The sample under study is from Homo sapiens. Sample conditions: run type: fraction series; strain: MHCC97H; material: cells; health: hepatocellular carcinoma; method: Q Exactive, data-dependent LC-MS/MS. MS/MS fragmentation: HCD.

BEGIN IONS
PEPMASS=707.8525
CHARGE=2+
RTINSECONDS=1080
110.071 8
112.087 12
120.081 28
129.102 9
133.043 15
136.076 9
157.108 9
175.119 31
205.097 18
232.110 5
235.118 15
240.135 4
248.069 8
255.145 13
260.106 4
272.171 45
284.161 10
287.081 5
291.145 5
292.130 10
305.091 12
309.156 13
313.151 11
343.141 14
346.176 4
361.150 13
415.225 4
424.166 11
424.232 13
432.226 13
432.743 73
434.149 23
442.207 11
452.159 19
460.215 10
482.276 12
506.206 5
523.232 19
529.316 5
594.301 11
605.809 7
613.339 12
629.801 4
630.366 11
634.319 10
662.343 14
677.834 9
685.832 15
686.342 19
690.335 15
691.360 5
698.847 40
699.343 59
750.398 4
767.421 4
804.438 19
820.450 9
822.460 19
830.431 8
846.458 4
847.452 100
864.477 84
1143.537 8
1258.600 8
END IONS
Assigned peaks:
* 110.071 = imm. H
* 112.087 = imm. R-NH3
* 120.081 = imm. F
* 133.043 = imm. C(cam)
* 157.108 = y1-H2O
* 175.119 = y1
* 205.097 = b2
* 232.110 = int. C(cam)V-CO
* 235.118 = int. PH
* 248.069 = int. SC(cam)
* 255.145 = y2-NH3
* 260.106 = int. C(cam)V
* 272.171 = y2
* 287.081 = int. GSC(cam)-H2O
* 292.130 = b3
* 305.091 = int. GSC(cam)
* 424.166 = a4
* 424.232 = y7-NH3^2+
* 432.743 = y7^2+
* 434.149 = b4-H2O
* 452.159 = b4
* 482.276 = y8^2+
* 529.316 = y4
* 605.809 = y10^2+
* 613.339 = y5-NH3
* 630.366 = y5
* 634.319 = y11^2+
* 698.847 = p-H2O^2+
* 699.343 = p-NH3^2+
* 750.398 = y6-NH3
* 767.421 = y6
* 847.452 = y7-NH3
* 864.477 = y7
* 1143.537 = b10
Candidate: FGSC(cam)VPHTTRPR
Certainty: 0.99
Other possibilities: n/a
Mods: carbamidomethylation on C4 | Monoisotopic mass: 1413.6936 Da | Error: -2.2 ppm | Bonds covered: 10 of 11 | From protein: Disks large homolog 3 (DLG3, Q92796) | Position in protein: 652-663 | Organism: Homo sapiens